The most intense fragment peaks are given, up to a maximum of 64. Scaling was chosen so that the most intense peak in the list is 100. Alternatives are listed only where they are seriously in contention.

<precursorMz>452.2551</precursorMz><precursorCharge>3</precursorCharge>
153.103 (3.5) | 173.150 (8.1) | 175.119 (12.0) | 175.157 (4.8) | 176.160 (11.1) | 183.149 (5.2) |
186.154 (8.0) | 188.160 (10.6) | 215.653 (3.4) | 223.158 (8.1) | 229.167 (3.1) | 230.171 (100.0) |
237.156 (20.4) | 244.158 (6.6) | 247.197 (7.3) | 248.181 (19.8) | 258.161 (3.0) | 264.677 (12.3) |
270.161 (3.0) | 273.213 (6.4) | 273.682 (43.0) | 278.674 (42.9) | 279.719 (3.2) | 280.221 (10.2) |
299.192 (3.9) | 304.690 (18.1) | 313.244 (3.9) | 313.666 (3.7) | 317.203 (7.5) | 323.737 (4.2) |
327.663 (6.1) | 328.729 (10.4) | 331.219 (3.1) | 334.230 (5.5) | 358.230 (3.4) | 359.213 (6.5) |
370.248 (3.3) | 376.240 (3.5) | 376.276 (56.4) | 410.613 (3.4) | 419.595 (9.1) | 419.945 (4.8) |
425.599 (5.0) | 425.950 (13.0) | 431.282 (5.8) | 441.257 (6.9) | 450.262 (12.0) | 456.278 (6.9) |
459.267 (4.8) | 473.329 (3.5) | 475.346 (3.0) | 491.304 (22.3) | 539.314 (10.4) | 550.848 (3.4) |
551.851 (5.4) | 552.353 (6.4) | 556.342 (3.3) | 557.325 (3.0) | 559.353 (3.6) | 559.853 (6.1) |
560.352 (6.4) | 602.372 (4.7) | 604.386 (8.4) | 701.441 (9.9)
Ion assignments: whole tag 230.171, b(2)²⁺ 237.156, b(3)-H3PO4²⁺ 278.674, b(1) 317.203, b(3)²⁺ 327.663, y(1) 376.276, precursor-H3PO4³⁺ 419.595, b(6)-H3PO4²⁺ 441.257, b(2)-NH3 456.278, y(2) 491.304, b(3)-H3PO4 556.342, y(3) 604.386, y(4) 701.441
Putative IDs: {"[TMT6plex]-SRT[Phospho]PLDK[TMT6plex]": "99%"}
Formula: C50[13C]8H102N13[15N]2O19P
Calculated mass: 1353.7423 Da
Mass error: +0.9 ppm
Cleavages seen: 6 of 6
Measured neutral mass: 1353.743 Da
Stretches of unproven order: none

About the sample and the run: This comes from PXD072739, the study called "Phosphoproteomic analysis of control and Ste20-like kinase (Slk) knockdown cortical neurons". Organism(s): Mus musculus. Sample conditions: material: cultured cortical neurons; time: 14-15 days in vitro; medium: Basal Medium Eagle with B-27, FBS, glucose, L-glutamine; extract: phosphopeptide enrichment; mixed conditions: control vector (channels 126-128C) and Slk knockdown shRNA (channels 129N-131). The digest was prepared with trypsin. MS/MS on Q Exactive, fragmentation by HCD.